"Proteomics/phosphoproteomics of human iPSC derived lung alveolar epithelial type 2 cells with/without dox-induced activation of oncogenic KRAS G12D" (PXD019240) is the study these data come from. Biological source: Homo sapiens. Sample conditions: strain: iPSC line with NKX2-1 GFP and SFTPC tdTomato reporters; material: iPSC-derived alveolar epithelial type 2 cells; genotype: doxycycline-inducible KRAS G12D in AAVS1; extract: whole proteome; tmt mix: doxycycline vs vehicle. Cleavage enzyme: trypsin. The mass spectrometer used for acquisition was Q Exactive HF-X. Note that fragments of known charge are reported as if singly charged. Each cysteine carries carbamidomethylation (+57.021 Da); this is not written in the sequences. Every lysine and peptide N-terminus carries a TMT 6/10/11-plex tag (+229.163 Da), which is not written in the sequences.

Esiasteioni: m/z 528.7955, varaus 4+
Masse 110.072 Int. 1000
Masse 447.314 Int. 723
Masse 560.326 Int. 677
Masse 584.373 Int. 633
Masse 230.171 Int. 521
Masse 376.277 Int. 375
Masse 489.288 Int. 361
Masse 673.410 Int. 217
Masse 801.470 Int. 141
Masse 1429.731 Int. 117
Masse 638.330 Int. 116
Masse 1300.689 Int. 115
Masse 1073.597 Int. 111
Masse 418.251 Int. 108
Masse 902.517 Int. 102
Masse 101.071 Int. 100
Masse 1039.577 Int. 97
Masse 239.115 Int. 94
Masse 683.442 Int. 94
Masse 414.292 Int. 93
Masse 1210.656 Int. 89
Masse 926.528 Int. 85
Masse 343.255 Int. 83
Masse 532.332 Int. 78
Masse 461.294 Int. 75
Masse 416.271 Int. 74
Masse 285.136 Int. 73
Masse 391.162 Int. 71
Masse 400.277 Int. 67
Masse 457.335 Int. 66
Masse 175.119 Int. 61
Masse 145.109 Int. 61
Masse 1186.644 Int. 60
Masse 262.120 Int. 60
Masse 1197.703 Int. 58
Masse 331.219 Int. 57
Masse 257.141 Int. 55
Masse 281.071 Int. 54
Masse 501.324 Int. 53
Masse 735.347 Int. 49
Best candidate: TSAALQTHFNEVHAK
Probability: 99%
Other candidates: none
Modifications: only the fixed ones | Precursor mass error: -0.0 ppm | Matched intensity: 88% | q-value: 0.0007 | Taxon: Homo sapiens | Residues whose order the peaks leave open: none
Fragment matches:
Q immonium	101.071
H immonium	110.072
tag ion	230.171
internal-TH	239.115
internal-HF-CO	257.141
internal-FN	262.120
internal-HF	285.136
b1	331.219
y1	376.277
internal-FNE	391.162
b2	418.251
y2	447.314
a3	461.294
b3	489.288
a4	532.332
b4	560.326
y3	584.373
b5	673.410
y4	683.442
b6	801.470
b7	902.517
y6	926.528
b8	1039.577
y7	1073.597
b9	1186.644
y8	1210.656
b10	1300.689
b11	1429.731